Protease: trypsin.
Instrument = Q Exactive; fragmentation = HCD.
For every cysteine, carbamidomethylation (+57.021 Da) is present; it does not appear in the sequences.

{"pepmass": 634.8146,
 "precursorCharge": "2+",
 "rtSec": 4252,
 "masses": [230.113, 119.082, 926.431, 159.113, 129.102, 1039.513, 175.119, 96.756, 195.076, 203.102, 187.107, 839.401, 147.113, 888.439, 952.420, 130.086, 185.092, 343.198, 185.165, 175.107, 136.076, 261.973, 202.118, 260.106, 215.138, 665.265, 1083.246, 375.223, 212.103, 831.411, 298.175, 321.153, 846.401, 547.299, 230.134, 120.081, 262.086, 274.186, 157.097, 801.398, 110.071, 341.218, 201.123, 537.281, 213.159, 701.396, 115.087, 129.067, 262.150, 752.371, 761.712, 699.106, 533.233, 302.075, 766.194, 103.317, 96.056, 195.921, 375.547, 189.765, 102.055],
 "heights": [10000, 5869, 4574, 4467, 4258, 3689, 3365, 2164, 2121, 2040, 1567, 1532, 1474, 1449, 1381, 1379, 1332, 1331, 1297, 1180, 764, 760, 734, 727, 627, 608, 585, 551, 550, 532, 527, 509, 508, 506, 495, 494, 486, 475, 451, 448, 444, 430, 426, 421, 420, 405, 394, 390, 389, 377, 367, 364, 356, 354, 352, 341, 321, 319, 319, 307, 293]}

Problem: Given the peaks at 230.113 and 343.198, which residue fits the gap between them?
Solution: With a residue mass of 113.084, leucine or isoleucine (L/I) matches the gap of 113.085.

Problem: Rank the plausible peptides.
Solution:
1. TQISSNTFQSR, 99%

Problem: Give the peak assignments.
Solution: 175.12 is y1, 262.15 is y2, 537.28 is y4, 752.37 is y6, 839.40 is y7, 926.43 is y8, 1039.51 is y9, 230.11 is b2, 343.20 is b3, 212.10 is b2-H2O, 202.12 is a2, 120.08 is Imm-F

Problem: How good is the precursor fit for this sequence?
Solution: By calculation the m/z is 634.8151, which means an error of -0.8 ppm.

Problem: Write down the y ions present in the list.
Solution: y1, y2, y4, y6, y7, y8 and y9.

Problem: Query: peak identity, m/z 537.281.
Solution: m/z 537.281 is assigned as y4, that is, the last 4 residues (FQSR), charge 1+.

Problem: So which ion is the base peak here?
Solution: The peak at m/z 230.113 is assigned to b2, which represents the first 2 residues (TQ), charge 1+.